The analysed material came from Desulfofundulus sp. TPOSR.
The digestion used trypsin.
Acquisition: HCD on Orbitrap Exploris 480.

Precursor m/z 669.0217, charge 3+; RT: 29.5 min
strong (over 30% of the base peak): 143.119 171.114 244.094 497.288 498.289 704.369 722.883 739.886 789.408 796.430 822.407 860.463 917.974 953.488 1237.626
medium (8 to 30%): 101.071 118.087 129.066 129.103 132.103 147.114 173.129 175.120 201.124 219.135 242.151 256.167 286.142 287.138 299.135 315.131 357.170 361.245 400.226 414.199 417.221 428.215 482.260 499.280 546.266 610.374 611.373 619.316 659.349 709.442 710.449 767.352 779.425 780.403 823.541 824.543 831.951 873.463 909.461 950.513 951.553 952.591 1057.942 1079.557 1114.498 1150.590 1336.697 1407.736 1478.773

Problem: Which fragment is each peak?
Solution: a2 (143.12), y17^2 (917.97), y10 (1237.63), b2 (171.11), y13^2 (739.89), y14^2 (796.43), y18^2 (953.49), internal-ADG (244.09), y16^2 (860.46), y6 (822.41), y12^2 (704.37), y11 (1336.70), internal-ADGA (315.13), y9 (1150.59), y7 (950.51), y8 (1079.56), y5 (659.35), y12 (1407.74), y13 (1478.77), y4 (546.27), y10^2 (619.32), b3 (286.14), b5 (414.20), y15^2 (831.95), internal-GAI (242.15), y3 (417.22), internal-AIA (256.17), immonium Q (101.07), y17-17^2 (909.46), internal-GA (129.07), y1 (175.12)

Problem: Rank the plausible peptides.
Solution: VADGAIAAVSAEKYLEQNR, probability 0.99

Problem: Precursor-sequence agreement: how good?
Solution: The expected m/z is 669.0165, making the error +7.8 ppm.

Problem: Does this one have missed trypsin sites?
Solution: 1; cleavage was missed after K13.